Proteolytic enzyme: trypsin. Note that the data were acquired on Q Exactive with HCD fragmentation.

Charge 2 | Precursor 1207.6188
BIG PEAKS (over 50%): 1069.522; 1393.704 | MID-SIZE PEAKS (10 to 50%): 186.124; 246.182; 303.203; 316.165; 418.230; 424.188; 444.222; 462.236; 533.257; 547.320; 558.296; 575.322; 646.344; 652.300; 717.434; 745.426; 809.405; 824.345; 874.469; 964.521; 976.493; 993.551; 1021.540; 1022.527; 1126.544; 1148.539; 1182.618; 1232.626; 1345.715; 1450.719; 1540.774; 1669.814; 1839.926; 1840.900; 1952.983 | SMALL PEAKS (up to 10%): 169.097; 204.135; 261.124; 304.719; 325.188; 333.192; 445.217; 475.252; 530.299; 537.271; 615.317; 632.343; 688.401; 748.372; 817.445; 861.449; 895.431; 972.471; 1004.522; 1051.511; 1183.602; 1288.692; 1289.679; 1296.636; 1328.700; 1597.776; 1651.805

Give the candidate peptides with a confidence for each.
(cam)-KFELGLEFPNLPYYIDGDVK
Reliability: highly likely

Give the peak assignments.
y12 (1393.704), y9 (1069.522), b8 (1021.540), b7 (874.469), y13 (1540.774), y2 (246.182), b3 (462.236), y4 (418.230), b11 (1345.715), b6 (745.426), y5 (533.257), y16 (1839.926), y14 (1669.814), y7 (809.405), y6 (646.344), b4 (575.322), a6 (717.434), int(PYYID) (652.300), b3-H2O (444.222), b2-NH3 (316.165), b4-NH3 (558.296), b1 (186.124), int(PYY) (424.188), y10 (1182.618), b10 (1232.626), b5 (632.343), b5-NH3 (615.317), b2 (333.192), int(PY) (261.124), y9-H2O (1051.511), b11-NH3 (1328.700), int(LPYY) (537.271), int(PNL) (325.188), b8-NH3 (1004.522), y8 (972.471), y11 (1296.636), int(PNLPYY) (748.372), y14-H2O (1651.805)

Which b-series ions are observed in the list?
b1, b2, b3, b4, b5, b6, b7, b8, b10 and b11.

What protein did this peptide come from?
Glutathione S-transferase class-mu 26 kDa isozyme (P08515, Schistosoma japonicum), residues 45 to 64.

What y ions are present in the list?
y2, y4, y5, y6, y7, y8, y9, y10, y11, y12, y13, y14 and y16.

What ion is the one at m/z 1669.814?
That peak, m/z 1669.814, is y14: the last 14 residues (EFPNLPYYIDGDVK), charge 1+.